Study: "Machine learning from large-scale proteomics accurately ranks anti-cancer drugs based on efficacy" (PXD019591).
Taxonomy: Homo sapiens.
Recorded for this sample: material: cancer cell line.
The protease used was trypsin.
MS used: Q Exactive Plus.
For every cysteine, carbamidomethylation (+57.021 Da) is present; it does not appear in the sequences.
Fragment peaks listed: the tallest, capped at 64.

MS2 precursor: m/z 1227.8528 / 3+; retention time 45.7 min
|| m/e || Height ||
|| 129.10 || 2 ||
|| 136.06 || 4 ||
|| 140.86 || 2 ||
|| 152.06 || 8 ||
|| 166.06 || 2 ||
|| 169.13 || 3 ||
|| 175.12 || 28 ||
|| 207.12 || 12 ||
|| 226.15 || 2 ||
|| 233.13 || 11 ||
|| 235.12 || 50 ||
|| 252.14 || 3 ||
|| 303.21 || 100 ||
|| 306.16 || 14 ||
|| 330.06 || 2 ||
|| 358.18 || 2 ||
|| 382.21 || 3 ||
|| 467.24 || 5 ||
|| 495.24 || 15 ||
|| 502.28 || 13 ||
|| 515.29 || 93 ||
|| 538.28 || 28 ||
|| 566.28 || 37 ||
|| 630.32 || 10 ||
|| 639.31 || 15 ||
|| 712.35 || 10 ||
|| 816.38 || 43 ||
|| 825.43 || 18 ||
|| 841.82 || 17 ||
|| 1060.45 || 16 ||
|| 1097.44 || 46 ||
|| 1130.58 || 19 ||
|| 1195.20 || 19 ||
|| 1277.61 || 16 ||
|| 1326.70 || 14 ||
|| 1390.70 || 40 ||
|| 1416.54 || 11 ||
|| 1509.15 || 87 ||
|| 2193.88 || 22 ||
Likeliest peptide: M[Oxidation]LPHAPGVQMQAIPEDAVHEDS[Phospho]GDEDGEDPDKR
Estimated probability: 90%
PTMs: oxidation on M1 and phosphorylation on S22
Error: -0.8 ppm
Bond coverage: 11 of 32
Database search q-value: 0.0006
From protein: Histone deacetylase 2 (HDAC2, Q92769)
Taxon: Homo sapiens
Residues the ladder does not order: M1-P3, P6-A12, P14-D24, E25-D26, G27-E28, P30-D31
Fragment assignments: 175.12 is y1 | 207.12 is int PH-CO | 233.13 is a2 | 235.12 is int PH | 303.21 is y2 | 306.16 is int PHA | 358.18 is b3 | 382.21 is int PGVQ | 467.24 is a4 | 495.24 is b4 | 502.28 is b5-CH4SO | 515.29 is y4 | 538.28 is a5 | 566.28 is b5 | 630.32 is y5 | 639.31 is b12^2+ | 816.38 is y7 | 841.82 is y15-H3PO4^2+ | 1060.45 is y9 | 1097.44 is y20-H3PO4^2+ | 1195.20 is precursor-H3PO4^3+ | 1277.61 is b12 | 1326.70 is b13-CH4SO | 1390.70 is b13 | 1416.54 is y13-H3PO4 | 2193.88 is y20-H3PO4